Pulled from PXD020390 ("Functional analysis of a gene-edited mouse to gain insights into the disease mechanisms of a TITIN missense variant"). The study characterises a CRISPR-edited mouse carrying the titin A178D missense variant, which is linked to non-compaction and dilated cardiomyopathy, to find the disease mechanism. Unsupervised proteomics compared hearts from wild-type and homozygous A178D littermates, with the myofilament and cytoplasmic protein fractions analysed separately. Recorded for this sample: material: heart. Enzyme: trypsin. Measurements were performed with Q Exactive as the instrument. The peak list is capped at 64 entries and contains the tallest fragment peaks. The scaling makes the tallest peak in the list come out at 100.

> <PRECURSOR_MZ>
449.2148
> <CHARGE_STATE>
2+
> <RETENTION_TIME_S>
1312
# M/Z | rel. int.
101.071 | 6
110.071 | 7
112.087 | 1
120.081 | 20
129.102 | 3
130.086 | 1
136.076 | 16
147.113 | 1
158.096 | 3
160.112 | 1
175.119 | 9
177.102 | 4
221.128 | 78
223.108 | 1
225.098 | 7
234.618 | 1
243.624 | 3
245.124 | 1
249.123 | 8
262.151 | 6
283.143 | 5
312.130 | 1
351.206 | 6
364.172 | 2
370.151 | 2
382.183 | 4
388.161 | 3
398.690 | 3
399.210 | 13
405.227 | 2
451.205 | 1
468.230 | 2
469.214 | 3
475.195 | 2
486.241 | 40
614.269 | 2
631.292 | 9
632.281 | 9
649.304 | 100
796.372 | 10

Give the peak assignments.
y1 (175.12); y2 (262.15); y3 (399.21); y4 (486.24); y4^2 (243.62); y5 (649.30); y6 (796.37); y6^2 (398.69); b2 (249.12); y2-NH3 (245.12); y3-NH3 (382.18); y4-H2O (468.23); y4-NH3 (469.21); y4-H2O^2 (234.62); y5-H2O (631.29); y5-NH3 (632.28); a2 (221.13); internal SH (225.10); internal SHS (312.13); internal YSH-H2O (370.15); internal YSH (388.16); internal YSHS (475.20); imm H (110.07); imm R-NH3 (112.09); imm F (120.08); imm Y (136.08)

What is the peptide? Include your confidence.
TFYSHSR
Probability correct: 99%
Close rivals: none

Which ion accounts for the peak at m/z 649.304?
For m/z 649.304, the assignment is y5: the last 5 residues (YSHSR), charge 1+.

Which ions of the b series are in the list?
b2.

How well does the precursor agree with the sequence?
With a calculated m/z of 449.2143, the error comes to +1.1 ppm.